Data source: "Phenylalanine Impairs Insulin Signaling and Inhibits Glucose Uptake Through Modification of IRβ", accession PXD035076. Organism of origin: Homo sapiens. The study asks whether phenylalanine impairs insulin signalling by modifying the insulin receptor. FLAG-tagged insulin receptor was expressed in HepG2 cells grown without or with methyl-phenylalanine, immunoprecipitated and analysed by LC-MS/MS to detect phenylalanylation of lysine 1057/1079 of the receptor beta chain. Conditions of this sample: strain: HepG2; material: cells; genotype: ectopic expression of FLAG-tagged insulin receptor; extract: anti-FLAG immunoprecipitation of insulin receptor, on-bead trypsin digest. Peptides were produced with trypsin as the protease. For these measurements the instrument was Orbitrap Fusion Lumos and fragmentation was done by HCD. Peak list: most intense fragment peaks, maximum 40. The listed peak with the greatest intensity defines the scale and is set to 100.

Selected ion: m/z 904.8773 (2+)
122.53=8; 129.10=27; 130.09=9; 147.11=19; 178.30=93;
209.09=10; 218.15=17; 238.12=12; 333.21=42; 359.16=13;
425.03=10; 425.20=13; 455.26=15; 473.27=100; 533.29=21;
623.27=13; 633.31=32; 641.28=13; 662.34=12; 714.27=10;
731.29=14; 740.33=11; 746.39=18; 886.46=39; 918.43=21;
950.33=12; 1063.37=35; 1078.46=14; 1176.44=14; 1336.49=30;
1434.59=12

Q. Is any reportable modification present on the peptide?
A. Yes (carbamidomethylation on C7 and carbamidomethylation on C11).

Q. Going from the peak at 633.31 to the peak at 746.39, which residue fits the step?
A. Between the peaks lies a gap of 113.08, matching leucine or isoleucine (L/I), for which the residue mass is 113.08.

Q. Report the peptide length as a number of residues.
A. Number of residues: 16.

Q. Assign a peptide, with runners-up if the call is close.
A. KDDNEEC(cam)GDIC(cam)PGTAK (confidence 0.99)

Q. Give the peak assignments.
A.
y1: 147.11
y2: 218.15
y5: 473.27
y6: 633.31
y7: 746.39
y9: 918.43
y10: 1078.46
b3: 359.16
b6: 731.29
b9: 1063.37
b10: 1176.44
b11: 1336.49
y1-H2O: 129.10
y1-NH3: 130.09
y5-H2O: 455.26
b6-NH3: 714.27

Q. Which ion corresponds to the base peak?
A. The ion y5 accounts for m/z 473.27: the last 5 residues (PGTAK), charge 1+.

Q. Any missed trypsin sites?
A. n = 1; after K1.